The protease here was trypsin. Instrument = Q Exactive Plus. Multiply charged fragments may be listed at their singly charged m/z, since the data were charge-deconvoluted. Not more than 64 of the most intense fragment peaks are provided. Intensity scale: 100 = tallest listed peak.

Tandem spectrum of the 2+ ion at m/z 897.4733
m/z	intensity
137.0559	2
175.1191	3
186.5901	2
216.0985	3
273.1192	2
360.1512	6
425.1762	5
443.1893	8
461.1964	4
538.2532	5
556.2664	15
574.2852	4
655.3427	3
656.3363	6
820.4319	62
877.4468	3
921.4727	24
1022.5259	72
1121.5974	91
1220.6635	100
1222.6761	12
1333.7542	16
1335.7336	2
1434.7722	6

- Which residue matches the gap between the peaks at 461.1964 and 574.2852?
  Here the gap is 113.0888, a match for leucine or isoleucine (L/I) with its residue mass of 113.0841.

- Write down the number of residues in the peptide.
  Length: 17 residues.

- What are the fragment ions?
  175.1191 (y1); 820.4319 (y7); 921.4727 (y8); 1022.5259 (y9); 1121.5974 (y10); 1220.6635 (y11); 1333.7542 (y12); 360.1512 (b4); 461.1964 (b5); 574.2852 (b6); 443.1893 (b5-H2O); 556.2664 (b6-H2O); 655.3427 (b7-H2O); 216.0985 (NT internal); 273.1192 (GNT internal)

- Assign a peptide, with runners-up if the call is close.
  * TSGNTIVVTTPGTYQVR (99%)

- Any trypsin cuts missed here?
  No, none.